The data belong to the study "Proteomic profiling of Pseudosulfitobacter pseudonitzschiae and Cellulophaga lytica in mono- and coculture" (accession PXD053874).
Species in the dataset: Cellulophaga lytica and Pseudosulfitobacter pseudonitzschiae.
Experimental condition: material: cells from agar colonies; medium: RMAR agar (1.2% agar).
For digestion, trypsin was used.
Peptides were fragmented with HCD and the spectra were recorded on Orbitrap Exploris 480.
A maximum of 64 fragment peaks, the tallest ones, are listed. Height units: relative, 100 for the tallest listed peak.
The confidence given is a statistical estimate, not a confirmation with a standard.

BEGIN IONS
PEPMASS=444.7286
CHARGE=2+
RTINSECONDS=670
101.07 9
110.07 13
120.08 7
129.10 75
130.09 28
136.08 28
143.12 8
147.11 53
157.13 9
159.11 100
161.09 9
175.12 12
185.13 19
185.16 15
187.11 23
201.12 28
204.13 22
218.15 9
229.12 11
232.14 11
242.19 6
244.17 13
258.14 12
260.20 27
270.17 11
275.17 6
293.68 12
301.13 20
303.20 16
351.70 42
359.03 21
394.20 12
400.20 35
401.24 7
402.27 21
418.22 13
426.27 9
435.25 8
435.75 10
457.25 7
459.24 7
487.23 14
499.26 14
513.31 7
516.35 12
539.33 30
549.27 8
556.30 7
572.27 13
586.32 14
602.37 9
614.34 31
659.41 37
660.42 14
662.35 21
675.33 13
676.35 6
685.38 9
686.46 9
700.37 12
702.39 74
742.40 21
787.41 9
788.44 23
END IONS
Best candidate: TSKDYFK, probability 90%
Modifications: none | Formula: C41H61N9O13 | Monoisotopic mass: 887.4389 Da | Matched intensity: 21% | Order taken from the database: Y5-F6
Explained peaks: [(147.11, "y1"), (457.25, "y3"), (572.27, "y4"), (700.37, "y5"), (787.41, "y6"), (394.20, "y6²⁺"), (129.10, "y1-H2O"), (130.09, "y1-NH3"), (161.09, "a2"), (120.08, "imm(F)"), (136.08, "imm(Y)")]